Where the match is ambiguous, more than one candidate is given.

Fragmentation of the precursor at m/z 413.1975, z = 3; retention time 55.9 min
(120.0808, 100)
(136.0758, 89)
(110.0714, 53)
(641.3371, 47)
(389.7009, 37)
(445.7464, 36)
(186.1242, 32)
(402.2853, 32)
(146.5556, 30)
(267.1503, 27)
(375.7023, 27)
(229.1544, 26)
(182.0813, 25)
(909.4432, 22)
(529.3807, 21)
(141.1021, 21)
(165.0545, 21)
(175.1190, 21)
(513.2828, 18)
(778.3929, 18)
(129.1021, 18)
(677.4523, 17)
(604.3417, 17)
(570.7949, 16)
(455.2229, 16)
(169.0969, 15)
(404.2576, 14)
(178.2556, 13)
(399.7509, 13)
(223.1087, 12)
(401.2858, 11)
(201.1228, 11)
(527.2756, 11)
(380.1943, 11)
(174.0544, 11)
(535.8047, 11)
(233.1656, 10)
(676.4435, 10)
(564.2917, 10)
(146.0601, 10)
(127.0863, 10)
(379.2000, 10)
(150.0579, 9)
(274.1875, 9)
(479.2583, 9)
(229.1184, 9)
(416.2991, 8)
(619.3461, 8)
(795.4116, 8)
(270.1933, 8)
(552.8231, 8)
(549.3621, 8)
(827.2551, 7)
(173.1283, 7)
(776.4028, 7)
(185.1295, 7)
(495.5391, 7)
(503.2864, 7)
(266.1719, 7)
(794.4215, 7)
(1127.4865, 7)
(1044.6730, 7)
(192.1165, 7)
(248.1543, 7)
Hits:
- RLQDQHMFY, 99%
Molecular formula: C55H80N16O15S; Calculated monoisotopic mass: 1236.5710 Da; Precursor error: -0.2 ppm; Bonds covered: 6 of 8; From protein: Solute carrier family 25 member 32 (SLC25A32, Q9H2D1); Protein positions: 251-259; Protein's organism: Homo sapiens; Precursor neutral mass: 1236.571 Da; Stretches of unproven order: R1-L2, Q3-D4
Interpreted peaks: y1 = 182.0813, b2 = 270.1933, b4 = 513.2828, b5 = 641.3371, b6 = 778.3929, b6++ = 389.7009, b7 = 909.4432, b7++ = 455.2229, b2-NH3++ = 127.0863, H immonium = 110.0714, F immonium = 120.0808, Y immonium = 136.0758

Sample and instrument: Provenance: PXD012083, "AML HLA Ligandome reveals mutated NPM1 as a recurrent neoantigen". Sample: Homo sapiens. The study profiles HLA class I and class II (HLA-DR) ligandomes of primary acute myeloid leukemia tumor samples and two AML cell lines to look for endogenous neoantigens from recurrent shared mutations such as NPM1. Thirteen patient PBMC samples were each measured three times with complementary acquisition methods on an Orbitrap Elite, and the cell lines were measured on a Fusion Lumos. Experimental condition: clinical group: acute myeloid leukemia; extract: HLA-bound peptides (immunoprecipitation). Was there a digestion step? No, the peptides were measured without protease treatment. Fragmentation technique: HCD.